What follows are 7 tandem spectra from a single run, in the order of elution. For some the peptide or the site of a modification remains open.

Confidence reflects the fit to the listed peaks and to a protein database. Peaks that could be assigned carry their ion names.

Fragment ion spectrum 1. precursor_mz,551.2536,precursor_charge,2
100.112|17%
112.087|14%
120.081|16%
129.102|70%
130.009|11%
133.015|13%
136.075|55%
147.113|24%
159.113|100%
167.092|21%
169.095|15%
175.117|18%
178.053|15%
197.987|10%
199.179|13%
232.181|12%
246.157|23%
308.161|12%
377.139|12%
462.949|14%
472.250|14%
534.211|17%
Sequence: unidentified
Neutral mass: 1100.493 Da

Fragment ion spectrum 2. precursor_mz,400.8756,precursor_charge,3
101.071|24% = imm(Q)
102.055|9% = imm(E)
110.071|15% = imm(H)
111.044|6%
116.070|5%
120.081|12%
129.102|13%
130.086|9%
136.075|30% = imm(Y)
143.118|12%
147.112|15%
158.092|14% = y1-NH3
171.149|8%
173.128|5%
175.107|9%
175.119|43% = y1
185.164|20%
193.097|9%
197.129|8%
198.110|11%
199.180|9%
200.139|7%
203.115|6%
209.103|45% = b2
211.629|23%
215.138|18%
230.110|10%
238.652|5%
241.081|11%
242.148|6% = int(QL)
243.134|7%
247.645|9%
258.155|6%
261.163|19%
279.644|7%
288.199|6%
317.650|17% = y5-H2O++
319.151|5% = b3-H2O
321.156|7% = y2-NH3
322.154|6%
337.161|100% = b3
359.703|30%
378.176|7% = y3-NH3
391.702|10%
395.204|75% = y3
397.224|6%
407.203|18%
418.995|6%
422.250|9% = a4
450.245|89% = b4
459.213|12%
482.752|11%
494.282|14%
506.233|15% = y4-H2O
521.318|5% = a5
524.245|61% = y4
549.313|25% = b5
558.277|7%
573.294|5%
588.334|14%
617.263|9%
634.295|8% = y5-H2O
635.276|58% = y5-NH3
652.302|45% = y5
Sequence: AHQLVQEGYR [98%]
Precursor error: +0.2 ppm; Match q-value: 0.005; Organism: Dictyostelium discoideum; Neutral mass: 1199.605 Da; Order not shown by the fragments: A1-H2, G8-Y9

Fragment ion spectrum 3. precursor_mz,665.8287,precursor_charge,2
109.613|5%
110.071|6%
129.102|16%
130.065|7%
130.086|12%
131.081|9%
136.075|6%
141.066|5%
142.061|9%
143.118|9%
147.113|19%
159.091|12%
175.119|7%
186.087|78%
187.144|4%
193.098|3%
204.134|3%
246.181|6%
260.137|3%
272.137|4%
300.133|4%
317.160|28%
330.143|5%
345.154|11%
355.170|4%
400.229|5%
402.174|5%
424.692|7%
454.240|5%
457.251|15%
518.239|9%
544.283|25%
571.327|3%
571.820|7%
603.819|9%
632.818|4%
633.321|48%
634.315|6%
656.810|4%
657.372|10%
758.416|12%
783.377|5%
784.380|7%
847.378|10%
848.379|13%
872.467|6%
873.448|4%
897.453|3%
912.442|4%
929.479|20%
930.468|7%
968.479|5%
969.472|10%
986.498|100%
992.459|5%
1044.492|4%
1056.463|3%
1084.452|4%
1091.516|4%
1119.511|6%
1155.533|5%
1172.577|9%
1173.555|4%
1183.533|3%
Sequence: no peptide assigned
Neutral mass: 1329.643 Da

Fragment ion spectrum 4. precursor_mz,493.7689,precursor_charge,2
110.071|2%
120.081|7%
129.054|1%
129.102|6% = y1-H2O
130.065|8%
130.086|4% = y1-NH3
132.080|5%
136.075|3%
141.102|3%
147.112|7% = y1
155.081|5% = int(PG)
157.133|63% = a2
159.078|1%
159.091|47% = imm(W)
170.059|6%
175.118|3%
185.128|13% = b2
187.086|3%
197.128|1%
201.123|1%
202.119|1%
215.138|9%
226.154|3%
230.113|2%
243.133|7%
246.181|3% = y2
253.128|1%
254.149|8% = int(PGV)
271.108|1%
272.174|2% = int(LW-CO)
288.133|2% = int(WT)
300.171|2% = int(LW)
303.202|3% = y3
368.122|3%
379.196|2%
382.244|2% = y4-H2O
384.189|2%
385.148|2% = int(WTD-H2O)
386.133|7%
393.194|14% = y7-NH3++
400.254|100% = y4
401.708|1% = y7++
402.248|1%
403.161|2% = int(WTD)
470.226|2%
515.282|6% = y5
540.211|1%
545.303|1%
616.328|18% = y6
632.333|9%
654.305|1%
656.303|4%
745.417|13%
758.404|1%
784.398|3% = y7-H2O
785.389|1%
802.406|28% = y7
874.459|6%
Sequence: ALWTDPGVK [99%]
Precursor error: -0.0 ppm; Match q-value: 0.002; Organism: Dictyostelium discoideum; Neutral mass: 985.523 Da; Order not shown by the fragments: A1-L2

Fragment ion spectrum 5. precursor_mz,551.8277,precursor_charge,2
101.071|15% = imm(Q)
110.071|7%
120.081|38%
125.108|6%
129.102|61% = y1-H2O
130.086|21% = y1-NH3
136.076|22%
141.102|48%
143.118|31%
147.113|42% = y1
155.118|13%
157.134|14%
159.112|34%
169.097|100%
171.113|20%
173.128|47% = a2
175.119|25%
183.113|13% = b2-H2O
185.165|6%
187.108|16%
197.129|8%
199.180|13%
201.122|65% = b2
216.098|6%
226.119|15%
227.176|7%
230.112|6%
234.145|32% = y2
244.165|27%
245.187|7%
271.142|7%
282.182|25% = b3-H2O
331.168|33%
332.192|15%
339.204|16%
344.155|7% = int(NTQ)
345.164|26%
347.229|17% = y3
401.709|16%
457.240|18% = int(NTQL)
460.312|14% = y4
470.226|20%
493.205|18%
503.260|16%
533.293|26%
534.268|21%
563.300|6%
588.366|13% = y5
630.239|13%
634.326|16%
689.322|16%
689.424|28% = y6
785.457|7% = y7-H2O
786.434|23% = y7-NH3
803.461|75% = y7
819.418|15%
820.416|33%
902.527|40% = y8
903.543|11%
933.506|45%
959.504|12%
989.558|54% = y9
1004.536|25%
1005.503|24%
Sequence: LSVNTQLLSK [99%]
Precursor error: +1.3 ppm; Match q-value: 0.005; Organism: Dictyostelium discoideum; Neutral mass: 1101.641 Da; Order not shown by the fragments: none

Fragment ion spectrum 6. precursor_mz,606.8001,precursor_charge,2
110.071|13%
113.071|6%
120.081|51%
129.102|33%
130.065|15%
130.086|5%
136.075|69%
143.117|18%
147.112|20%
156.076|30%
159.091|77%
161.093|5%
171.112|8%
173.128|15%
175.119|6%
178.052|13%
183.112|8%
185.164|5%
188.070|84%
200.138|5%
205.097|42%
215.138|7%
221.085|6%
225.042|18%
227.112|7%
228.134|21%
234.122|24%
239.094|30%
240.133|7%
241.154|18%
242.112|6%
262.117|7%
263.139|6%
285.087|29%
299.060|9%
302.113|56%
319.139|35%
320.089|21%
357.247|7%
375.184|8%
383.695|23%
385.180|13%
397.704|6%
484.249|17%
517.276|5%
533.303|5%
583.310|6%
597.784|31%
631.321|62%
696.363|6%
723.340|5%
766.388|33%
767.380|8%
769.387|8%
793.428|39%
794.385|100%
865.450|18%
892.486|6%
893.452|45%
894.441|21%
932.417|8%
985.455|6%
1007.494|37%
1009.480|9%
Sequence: unidentified
Neutral mass: 1211.586 Da

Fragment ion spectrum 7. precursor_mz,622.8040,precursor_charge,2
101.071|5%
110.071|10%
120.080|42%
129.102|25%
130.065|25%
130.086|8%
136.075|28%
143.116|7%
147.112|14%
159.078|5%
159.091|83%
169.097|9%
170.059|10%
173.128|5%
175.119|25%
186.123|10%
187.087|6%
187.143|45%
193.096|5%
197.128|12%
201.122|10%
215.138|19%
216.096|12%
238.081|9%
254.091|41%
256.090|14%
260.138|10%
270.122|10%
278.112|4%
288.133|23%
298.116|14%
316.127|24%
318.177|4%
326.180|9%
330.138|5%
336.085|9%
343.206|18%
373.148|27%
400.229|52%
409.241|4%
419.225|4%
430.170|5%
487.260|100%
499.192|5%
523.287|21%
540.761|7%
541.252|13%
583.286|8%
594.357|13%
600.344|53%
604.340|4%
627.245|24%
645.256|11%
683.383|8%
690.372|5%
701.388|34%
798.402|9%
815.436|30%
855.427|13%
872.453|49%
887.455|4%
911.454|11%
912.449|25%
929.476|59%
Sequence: not identified
Neutral mass: 1243.593 Da

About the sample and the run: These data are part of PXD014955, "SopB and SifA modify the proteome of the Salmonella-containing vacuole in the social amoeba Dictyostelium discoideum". The study's record names Dictyostelium discoideum and Salmonella enterica subsp. enterica serovar Typhimurium str. 14028S. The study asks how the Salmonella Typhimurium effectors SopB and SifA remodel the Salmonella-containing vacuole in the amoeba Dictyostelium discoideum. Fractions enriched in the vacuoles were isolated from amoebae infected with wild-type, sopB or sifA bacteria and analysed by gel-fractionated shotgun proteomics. Conditions of this sample: fraction: gel slice 7. Protein cleavage by trypsin. Fragment spectra were generated by HCD and measured on Q Exactive.